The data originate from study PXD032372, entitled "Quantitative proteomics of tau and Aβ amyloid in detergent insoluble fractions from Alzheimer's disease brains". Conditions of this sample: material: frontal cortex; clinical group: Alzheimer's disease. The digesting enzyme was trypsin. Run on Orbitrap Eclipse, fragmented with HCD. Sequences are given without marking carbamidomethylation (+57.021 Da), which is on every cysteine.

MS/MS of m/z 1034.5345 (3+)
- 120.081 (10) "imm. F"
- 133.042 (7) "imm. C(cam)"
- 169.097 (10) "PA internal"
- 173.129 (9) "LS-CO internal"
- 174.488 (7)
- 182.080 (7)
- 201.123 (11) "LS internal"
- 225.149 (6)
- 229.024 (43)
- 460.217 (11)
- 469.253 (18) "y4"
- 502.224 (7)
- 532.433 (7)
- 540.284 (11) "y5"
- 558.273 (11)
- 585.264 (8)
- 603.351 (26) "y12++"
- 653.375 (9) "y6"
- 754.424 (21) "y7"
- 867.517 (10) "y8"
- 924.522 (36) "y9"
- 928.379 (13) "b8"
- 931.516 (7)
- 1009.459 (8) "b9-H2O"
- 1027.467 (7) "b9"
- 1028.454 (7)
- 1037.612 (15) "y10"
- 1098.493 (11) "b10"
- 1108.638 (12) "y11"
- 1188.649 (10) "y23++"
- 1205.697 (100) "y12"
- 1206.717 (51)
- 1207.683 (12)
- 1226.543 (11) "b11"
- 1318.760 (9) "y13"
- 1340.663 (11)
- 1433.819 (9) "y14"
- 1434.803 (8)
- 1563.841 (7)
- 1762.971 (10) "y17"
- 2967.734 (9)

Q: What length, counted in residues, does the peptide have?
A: 29 residues long.

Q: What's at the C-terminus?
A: The residue is lysine (K).

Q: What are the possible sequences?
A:
  FGLCTFSDVAQLSLEDLPALGITLAGHQK | 99%

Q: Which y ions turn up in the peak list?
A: y4, y5, y6, y7, y8, y9, y10, y11, y12, y13, y14, y17 and y23.